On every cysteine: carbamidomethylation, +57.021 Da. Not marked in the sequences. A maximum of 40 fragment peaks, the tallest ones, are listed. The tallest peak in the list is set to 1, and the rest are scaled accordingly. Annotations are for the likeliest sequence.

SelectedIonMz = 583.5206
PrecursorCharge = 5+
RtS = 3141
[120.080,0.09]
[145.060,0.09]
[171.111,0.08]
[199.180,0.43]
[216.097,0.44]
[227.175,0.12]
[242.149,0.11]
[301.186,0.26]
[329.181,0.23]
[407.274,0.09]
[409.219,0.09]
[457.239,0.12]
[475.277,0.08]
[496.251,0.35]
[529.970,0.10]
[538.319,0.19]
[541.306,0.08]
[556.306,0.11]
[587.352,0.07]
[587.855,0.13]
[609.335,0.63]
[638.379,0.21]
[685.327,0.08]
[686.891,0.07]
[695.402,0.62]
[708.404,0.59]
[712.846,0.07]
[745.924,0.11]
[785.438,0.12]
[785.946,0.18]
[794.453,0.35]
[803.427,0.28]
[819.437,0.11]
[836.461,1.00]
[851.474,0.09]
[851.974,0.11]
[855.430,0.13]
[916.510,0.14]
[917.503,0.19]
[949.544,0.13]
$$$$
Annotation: 120.080: Imm-F, 199.180: a2, 227.175: b2, 407.274: y7(2+), 529.970: y14(3+), 538.319: y9(2+), 587.855: y10(2+), 638.379: y11(2+), 686.891: y12-NH3(2+), 695.402: y12(2+), 745.924: y13(2+), 785.438: y14-H2O(2+), 785.946: y14-NH3(2+), 794.453: y14(2+), 819.437: b23(3+), 851.474: y15(2+), 851.974: y15(2+) iso1
Top candidate: LIGDAAKNQVAMNPTNTVFDAKRLIGR
Confidence in the match: highly likely
Mods: none | Elemental formula: C126H213N39O38S | Calculated monoisotopic mass: 2912.5654 Da | Intensity explained: 37% | Bonds covered: 10 of 26 | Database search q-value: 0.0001 | From protein: Heat shock cognate 71 kDa protein (HSPA8, P11142) | Protein positions: 50-76 | Species: Homo sapiens | Neutral mass: 2912.567 Da | Residues whose order the peaks leave open: G3-M12, F19-D20, A21-R23, L24-R27

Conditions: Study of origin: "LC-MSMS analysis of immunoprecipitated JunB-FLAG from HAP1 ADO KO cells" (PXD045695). Sample organism: Homo sapiens. Conditions of this sample: strain: HAP1; material: cells; genotype: ADO knockout, transfected with JUNB-FLAG plasmid; health: chronic myelogenous leukemia derived cell line; treatment: non-targeting control siRNA; dose: 25 nM siRNA; medium: IMDM; extract: JUNB-FLAG immunoprecipitation (Flag-Trap), Arg-C digest. Fragmentation by HCD; spectra measured on Orbitrap Eclipse.